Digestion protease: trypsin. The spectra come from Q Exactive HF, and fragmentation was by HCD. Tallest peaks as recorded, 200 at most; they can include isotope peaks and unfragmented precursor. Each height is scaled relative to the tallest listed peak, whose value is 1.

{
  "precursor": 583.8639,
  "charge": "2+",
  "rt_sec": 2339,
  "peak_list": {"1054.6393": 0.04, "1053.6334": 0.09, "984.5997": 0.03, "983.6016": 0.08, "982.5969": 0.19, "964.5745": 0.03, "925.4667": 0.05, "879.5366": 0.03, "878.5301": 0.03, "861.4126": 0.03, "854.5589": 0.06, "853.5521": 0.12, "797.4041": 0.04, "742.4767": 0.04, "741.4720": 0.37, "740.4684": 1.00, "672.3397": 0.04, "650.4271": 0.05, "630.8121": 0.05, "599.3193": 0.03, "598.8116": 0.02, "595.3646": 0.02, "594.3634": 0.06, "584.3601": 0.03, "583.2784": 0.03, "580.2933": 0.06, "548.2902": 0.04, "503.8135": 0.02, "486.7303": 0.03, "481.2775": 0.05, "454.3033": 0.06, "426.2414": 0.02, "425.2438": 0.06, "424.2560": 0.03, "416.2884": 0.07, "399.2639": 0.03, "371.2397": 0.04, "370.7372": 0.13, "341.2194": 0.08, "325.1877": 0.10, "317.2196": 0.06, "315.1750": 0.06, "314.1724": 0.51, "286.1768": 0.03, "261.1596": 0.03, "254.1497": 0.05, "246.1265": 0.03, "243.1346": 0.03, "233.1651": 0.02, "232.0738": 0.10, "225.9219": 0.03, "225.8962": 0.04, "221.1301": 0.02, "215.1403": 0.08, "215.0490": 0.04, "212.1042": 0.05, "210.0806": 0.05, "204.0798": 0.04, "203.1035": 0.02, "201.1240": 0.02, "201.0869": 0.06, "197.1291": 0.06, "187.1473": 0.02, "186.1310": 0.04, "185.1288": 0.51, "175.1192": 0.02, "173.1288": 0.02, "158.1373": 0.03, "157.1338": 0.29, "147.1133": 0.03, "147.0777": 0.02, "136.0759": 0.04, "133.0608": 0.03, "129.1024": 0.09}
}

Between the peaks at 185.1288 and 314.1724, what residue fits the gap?
The residue matching the gap of 129.0436 is glutamate (E), residue mass 129.0426.

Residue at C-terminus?
Lysine (K)

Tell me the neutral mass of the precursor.
Applying (m/z − 1.00728) × 2 yields 1165.713 Da.

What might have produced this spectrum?
1. LAEIPNIVGIK [confident, 99%]

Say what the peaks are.
y_7 740.4684, b_3 314.1724, b_2 185.1288, y_7 13C 741.4720, a_2 157.1338, y_9 982.5969, y_7++ 370.7372, y_8 853.5521, int. IPN 325.1877, y_10 1053.6334, y_1-H2O 129.1024, y_9 13C 983.6016, int. EI-CO 215.1403, y_4 416.2884, int. AE 201.0869, int. PNIVGI 594.3634, y_3 317.2196, y_8 13C 854.5589, b_3 13C 315.1750, int. PN 212.1042, int. PNIVG 481.2775, y_7 13C2 742.4767, y_10 13C 1054.6393, b_2 13C 186.1310, y_7++ 13C 371.2397, y_4-NH3 399.2639, a_2 13C 158.1373, y_9 13C2 984.5997, a_3 286.1768, int. EI 243.1346, int. PNIV 424.2560, y_1 147.1133, int. PNIVGI 13C 595.3646

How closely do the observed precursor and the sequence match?
Compared with the calculated m/z (583.8608), the error amounts to +5.3 ppm.

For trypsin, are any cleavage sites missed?
Missed sites: 0.

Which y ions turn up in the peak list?
y1, y3, y4, y7, y8, y9 and y10.